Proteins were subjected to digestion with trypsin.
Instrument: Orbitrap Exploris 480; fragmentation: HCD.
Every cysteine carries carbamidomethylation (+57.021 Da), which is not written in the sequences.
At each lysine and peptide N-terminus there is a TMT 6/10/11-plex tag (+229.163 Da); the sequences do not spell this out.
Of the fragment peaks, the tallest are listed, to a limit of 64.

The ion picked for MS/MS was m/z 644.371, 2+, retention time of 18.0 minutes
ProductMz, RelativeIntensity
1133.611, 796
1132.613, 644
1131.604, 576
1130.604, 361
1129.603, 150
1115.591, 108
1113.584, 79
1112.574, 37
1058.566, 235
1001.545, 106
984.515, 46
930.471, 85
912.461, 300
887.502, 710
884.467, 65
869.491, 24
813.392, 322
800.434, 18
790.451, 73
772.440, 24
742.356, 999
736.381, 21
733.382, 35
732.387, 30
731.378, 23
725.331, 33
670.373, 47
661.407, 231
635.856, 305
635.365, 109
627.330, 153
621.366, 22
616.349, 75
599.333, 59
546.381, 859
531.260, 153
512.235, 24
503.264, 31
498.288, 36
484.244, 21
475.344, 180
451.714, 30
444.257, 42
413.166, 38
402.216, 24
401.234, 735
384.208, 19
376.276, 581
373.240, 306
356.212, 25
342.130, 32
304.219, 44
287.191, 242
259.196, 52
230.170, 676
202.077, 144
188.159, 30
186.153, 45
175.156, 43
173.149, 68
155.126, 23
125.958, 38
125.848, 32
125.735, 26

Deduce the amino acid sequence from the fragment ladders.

Precursor m/z 644.371, charge 2+, neutral mass 1286.727 Da.

The y series goes from the C-terminus, and its starting value is water plus a proton (19.018):
y1 376.276: +357.258 = K(+229.16)
y2 475.344: +99.068 = V
y3 546.381: +71.037 = A
y4 661.407: +115.026 = D
y5 790.451: +129.044 = E
y6 887.502: +97.051 = P
y7 1001.545: +114.043 = N
Last y ion to MH+: 286.19 = G with the terminal +229.16

The b series goes from the N-terminus, and its starting value is a proton (1.007):
b1 287.191: +286.184 = G with the terminal +229.16
b2 401.234: +114.043 = N
b3 498.288: +97.054 = P
b4 627.330: +129.042 = E
b5 742.356: +115.026 = D
b6 813.392: +71.036 = A
b7 912.461: +99.069 = V
From the last b ion to the whole peptide (MH+, less water): 357.26 = K(+229.16)

Match: GNPEDAVK, calculated mass 1286.724 Da.

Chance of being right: 99%
Fragment ions: 230.17: cleaved tag | 259.20: a1 | 287.19: b1 | 342.13: int. PED | 373.24: a2 | 376.28: y1 | 384.21: b2-NH3 | 401.23: b2 | 413.17: int. PEDA | 444.26: y6²⁺ | 475.34: y2 | 498.29: b3 | 512.24: int. PEDAV | 546.38: y3 | 599.33: a4 | 627.33: b4 | 635.37: precursor-H2O²⁺ | 635.86: precursor-NH3²⁺ | 661.41: y4 | 725.33: b5-NH3 | 742.36: b5 | 772.44: y5-H2O | 790.45: y5 | 813.39: b6 | 869.49: y6-H2O | 884.47: a7 | 887.50: y6 | 912.46: b7 | 984.52: y7-NH3 | 1001.55: y7